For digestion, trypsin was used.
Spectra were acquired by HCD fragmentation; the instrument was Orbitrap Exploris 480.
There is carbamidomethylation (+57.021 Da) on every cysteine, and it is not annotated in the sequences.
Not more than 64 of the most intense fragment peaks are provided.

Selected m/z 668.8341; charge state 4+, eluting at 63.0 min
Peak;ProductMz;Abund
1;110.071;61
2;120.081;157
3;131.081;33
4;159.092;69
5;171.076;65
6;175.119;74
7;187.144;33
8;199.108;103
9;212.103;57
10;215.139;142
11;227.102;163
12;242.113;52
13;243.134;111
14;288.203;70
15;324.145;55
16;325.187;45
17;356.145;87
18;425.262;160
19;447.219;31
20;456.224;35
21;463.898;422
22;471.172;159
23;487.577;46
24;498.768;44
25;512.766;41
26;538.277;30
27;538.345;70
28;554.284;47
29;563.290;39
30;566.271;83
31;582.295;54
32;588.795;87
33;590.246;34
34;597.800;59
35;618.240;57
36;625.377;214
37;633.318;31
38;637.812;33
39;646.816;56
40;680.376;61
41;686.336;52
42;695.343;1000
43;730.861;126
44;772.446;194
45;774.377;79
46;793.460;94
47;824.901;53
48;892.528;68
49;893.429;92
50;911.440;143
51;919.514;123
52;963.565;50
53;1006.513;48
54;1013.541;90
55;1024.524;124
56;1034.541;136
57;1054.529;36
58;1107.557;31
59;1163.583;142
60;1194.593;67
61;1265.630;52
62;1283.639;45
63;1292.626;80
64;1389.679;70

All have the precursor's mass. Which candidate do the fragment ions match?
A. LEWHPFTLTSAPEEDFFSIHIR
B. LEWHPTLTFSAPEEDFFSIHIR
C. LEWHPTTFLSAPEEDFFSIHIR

A, i.e. LEWHPFTLTSAPEEDFFSIHIR. Matching b and y ions: 27 for A, 22 for B and 23 for C.

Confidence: high
Peaks accounted for:
mz,ion
695.343,y11 2+
463.898,y11 3+
625.377,y5
772.446,y6
227.102,int(PE)
425.262,y3
471.172,int(PEED)
120.081,imm(F)
911.440,b7
1163.583,y9
215.139,a2
1034.541,y8
730.861,y12 2+
1024.524,b8
919.514,y7
243.134,b2
199.108,int(PE-CO)
893.429,b7-H2O
356.145,int(PEE)
566.271,b4
1292.626,y10
774.377,y13 2+
175.119,y1
288.203,y2
1389.679,y11
538.345,y4
159.092,imm(W)
1194.593,b10-H2O
110.071,imm(H)
597.800,b10-H2O 2+
618.240,int(PEEDF)
646.816,y10 2+
324.145,int(WH)
582.295,y9 2+
824.901,y14 2+
1265.630,b11-H2O
686.336,y11-H2O 2+
1006.513,b8-H2O
554.284,b9-H2O 2+
487.577,y12 3+
1283.639,b11
512.766,b8 2+
563.290,b9 2+
456.224,b7 2+
637.812,y10-H2O 2+
447.219,b7-H2O 2+
1107.557,b9-H2O
633.318,b11-H2O 2+
538.277,a4